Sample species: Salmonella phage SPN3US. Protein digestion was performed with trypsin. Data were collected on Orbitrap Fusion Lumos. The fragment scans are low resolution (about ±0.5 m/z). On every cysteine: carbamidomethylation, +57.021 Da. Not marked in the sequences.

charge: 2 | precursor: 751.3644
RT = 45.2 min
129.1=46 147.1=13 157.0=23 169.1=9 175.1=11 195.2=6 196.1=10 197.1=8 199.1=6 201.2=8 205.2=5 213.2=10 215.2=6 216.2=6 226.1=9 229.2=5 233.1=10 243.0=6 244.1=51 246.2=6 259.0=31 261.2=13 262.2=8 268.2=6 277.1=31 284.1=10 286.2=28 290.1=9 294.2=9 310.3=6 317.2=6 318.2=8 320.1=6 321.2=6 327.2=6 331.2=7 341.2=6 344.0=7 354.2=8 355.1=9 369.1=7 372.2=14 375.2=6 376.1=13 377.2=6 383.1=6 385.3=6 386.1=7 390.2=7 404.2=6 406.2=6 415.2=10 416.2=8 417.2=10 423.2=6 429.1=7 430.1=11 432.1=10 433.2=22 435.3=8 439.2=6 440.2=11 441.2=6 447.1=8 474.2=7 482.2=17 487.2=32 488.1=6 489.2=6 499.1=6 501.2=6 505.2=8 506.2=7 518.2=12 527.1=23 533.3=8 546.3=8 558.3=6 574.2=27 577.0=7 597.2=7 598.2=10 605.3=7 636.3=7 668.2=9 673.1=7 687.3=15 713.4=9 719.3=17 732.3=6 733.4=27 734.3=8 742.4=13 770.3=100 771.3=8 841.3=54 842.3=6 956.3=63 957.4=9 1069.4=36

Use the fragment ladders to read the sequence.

The 2+ precursor at m/z 751.3644 corresponds to a neutral mass of 1500.714 Da.

Series: y; read from: C-terminus; start: water plus a proton (19.018):
y1 147.1: +128.1 = K/Q
y2 244.1: +97.0 = P
y(n) 430.1: +186.0 = a gap that fits W, or A + D, or E + G, or S + V (order open)
y(n) 487.2: +57.1 = G
y(n) 574.2: +87.0 = S
y(n) 770.3: +196.1 = a gap that fits P + V (order open)
y(n) 841.3: +71.0 = A
y(n) 956.3: +115.0 = D
y(n) 1069.4: +113.1 = L/I
Spacing between the final y ion and MH+: 432.3 = a gap (residues unknown)

Reading from the N-terminal end, the b series starts at a proton (1.007):
b(n) 157.0: +156.0 = a gap that fits R, or G + V (order open)
b(n) 286.2: +129.2 = E
b(n) 433.2: +147.0 = tentatively F, or M(+15.99)
b(n) 546.3: +113.1 = L/I
b(n) 732.3: +186.0 = a gap that fits W, or A + D, or E + G, or S + V (order open)

Putting the steps together: <gap 156.0>E<gap 147.0>LDA<gap 196.1>SG<gap 186.0>P(K/Q). This is not a full sequence. L = Leu or Ile.

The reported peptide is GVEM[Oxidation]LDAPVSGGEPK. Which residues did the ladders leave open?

- GV: calculated 156.090, observed 156.0
- M[Oxidation]: calculated 147.035, observed 147.0
- PV: calculated 196.121, observed 196.1
- GE: calculated 186.064, observed 186.0
The whole peptide comes to 1500.713 Da, against 1500.714 measured.

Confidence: 95%
Lower-ranked matches: GIDM[Oxidation]LDAPVSGGEPK [5%]
Ions assigned (best match):
a2 129.1
y1 147.1
b2 157.0
y2-H2O 226.1
y2 244.1
b3-H2O 268.2
b3 286.2
y3-H2O 355.1
y4 430.1
b4 433.2
y5 487.2
y5 isotope 488.1
a5 518.2
b5 546.3
y6 574.2
b7 732.3
parent-H2O++ 742.4
y8 770.3
y8 isotope 771.3
y9 841.3
y9 isotope 842.3
y10 956.3
y10 isotope 957.4
y11 1069.4